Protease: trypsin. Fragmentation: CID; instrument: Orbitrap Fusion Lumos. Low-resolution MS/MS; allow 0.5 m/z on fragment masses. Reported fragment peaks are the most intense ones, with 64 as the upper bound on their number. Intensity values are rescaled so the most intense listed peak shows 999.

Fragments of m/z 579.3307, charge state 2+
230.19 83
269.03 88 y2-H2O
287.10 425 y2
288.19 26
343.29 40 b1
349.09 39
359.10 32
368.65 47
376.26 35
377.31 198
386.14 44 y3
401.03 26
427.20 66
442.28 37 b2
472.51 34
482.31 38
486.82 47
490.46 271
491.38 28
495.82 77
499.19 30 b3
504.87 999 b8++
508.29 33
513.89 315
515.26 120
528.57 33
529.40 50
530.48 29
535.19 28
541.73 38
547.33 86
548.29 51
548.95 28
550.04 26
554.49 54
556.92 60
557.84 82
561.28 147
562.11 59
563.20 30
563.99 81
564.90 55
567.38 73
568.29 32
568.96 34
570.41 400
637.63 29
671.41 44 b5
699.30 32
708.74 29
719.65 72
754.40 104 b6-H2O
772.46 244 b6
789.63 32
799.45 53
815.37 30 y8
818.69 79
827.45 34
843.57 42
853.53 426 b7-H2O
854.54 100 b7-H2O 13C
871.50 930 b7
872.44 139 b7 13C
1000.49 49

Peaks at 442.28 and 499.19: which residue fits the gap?
Between the peaks lies a gap of 56.91, matching glycine (G), for which the residue mass is 57.02.

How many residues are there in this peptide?
It contains 9 residues.

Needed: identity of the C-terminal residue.
Methionine (M)

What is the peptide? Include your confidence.
* (tmt)-LVGATTVHM 99%

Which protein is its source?
D-glutamate cyclase, mitochondrial (Dglucy, Q8BH86), residues 609 to 617.

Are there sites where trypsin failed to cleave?
No site was missed.

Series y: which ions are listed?
y2, y3 and y8.

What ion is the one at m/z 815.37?
m/z: 815.37 | Ion: y8 | Description: the last 8 residues (VGATTVHM), charge 1+